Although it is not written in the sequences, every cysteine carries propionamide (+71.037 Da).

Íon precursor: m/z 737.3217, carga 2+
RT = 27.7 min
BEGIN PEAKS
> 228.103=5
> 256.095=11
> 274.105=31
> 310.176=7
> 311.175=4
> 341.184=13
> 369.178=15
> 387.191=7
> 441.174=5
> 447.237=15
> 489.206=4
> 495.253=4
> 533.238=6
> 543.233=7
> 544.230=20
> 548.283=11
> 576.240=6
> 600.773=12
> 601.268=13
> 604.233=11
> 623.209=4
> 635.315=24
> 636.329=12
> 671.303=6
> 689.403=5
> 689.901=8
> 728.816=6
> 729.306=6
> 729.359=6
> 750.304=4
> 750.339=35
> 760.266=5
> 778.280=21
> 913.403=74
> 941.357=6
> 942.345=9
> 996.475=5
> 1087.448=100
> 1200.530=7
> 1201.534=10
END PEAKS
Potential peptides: {"DGTICYDSTHYK": "very strong"}
PTMs: only the fixed ones | Molecular formula: C63H92N16O23S | Monoisotopic mass: 1472.6242 Da | Protein match: Aldo-keto reductase family 1 member A1 (AKR1A1, P14550) | Position in protein: 130-141 | Taxon: Homo sapiens | Cleavage: one end was not made by the enzyme
Fragment ions:
mz,ion
256.095,b3-H2O
274.105,b3
310.176,y2
369.178,b4-H2O
387.191,b4
441.174,internal-DSTH
447.237,y3
489.206,internal-STHY
543.233,b5-H2O
544.230,y8++
548.283,y4
600.773,y9++
635.315,y5
671.303,y11-NH3++
728.816,p-NH3++
750.339,y6
913.403,y7
1087.448,y8
1200.530,y9

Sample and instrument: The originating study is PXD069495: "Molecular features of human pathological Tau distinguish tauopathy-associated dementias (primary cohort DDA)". This one is from Homo sapiens. Recorded for this sample: material: cerebral cortex; clinical group: Alzheimer disease; extract: sarkosyl-insoluble fraction. Proteolytic enzyme: trypsin. The measurements were made on timsTOF Pro.